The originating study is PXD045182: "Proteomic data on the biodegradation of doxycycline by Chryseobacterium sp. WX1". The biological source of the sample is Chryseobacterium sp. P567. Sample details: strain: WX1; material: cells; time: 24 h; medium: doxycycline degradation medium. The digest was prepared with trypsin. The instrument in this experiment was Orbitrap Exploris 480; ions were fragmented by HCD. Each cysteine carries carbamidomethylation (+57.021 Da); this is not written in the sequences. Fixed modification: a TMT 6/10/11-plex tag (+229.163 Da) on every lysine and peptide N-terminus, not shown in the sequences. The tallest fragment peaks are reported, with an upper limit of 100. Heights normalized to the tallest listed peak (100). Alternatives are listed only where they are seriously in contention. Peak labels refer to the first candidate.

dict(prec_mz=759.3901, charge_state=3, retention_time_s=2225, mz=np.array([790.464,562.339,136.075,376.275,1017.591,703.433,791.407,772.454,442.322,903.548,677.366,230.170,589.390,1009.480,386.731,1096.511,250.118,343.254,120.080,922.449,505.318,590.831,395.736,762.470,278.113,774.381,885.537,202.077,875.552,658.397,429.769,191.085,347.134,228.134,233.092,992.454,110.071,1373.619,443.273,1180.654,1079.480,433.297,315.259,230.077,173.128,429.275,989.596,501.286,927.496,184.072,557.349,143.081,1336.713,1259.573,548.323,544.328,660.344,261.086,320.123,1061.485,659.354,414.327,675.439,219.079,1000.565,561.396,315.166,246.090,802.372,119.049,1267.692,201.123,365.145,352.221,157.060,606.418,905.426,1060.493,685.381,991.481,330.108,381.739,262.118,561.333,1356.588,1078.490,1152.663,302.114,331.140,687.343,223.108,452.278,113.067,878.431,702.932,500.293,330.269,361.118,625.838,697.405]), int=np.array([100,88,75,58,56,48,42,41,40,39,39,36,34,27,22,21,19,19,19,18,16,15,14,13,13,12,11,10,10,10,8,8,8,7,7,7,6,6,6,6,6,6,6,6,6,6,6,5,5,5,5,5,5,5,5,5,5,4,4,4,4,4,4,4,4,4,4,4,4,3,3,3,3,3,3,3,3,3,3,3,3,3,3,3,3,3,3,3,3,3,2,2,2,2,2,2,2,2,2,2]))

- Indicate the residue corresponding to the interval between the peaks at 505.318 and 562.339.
  Between the peaks lies a gap of 57.021, matching glycine (G), for which the residue mass is 57.021.

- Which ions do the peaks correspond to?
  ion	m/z
imm. F	120.080
imm. Y	136.075
internal SI-CO	173.128
internal SM-CO	191.085
internal SI	201.123
internal SM	219.079
internal IN	228.134
internal ND	230.077
whole tag	230.170
internal MN	246.090
internal NY-CO	250.118
internal FN	262.118
internal NY	278.113
internal NSI	315.166
a1	315.259
b1	343.254
internal NYS-H2O	347.134
internal MND	361.118
internal NYS	365.145
y1	376.275
a2	414.327
b2	442.322
y2	505.318
y3-H2O	544.328
a3	561.396
y3	562.339
b3	589.390
y4-H2O	659.354
y4-NH3	660.344
a4	675.439
y4	677.366
b4	703.433
a5	762.470
b5-H2O	772.454
y5-NH3	774.381
b5	790.464
y5	791.407
a6	875.552
b6-H2O	885.537
b6	903.548
y6-NH3	905.426
y6	922.449
a7	989.596
y7-NH3	992.454
b7-NH3	1000.565
y7	1009.480
b7	1017.591
y8-NH3	1079.480
y8	1096.511
a8	1152.663
b8	1180.654
y9	1259.573
b9	1267.692
b10-H2O	1336.713
y10-NH3	1356.588
y10	1373.619

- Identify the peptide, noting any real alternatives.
  LVFNSINYSSMNDGEK, 99%

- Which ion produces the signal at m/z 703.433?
  m/z 703.433 is b4: the first 4 residues (LVFN), charge 1+.